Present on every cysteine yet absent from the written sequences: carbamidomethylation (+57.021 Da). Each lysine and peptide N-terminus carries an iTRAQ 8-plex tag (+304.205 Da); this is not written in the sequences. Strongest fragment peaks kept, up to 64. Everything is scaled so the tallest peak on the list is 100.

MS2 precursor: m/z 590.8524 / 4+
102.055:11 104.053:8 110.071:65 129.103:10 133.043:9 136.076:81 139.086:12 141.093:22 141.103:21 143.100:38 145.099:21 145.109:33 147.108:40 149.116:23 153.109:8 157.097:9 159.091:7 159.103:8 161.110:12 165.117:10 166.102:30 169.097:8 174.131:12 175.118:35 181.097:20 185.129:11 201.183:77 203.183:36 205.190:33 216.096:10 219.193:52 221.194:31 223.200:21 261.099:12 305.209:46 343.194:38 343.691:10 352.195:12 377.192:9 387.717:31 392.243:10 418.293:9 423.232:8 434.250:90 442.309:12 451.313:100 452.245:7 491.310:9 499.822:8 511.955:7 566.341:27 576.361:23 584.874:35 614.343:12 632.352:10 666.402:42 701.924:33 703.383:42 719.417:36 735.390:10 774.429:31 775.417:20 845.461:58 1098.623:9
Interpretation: EPTAAAIAYGLDKK (confidence 99%)
Formula: C86[13C]21H178N25[15N]3O30
Theoretical neutral mass: 2359.3879 Da
Precursor error: -3.1 ppm
Matched intensity: 39%
Measured neutral mass: 2359.380 Da
Peptide ends: one end was not made by the enzyme
Residues whose order the peaks leave open: P2-T3, G10-L11
Assigned peaks:
451.313,y1
434.250,b1
136.076,immonium Y
845.461,b6
305.209,intact tag
666.402,y6^2
703.383,b4
584.874,y5^2
701.924,y7^2
774.429,b5
576.361,y5-NH3^2
442.309,y2^2
614.343,b3-H2O
102.055,immonium E
632.352,b3
491.310,y3-NH3^2
499.822,y3^2

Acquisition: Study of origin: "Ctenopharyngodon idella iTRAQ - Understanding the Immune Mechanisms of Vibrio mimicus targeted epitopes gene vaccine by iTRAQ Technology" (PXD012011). The sample derives from Ctenopharyngodon idella. Protein extraction, trypsin digestion, iTRAQ 8-plex labelling (119, 121), strong cation exchange fractionation into 12 fractions, C18 desalting, nano-LC-MS/MS. The peptides come from proteins digested with trypsin. The instrument was Q Exactive.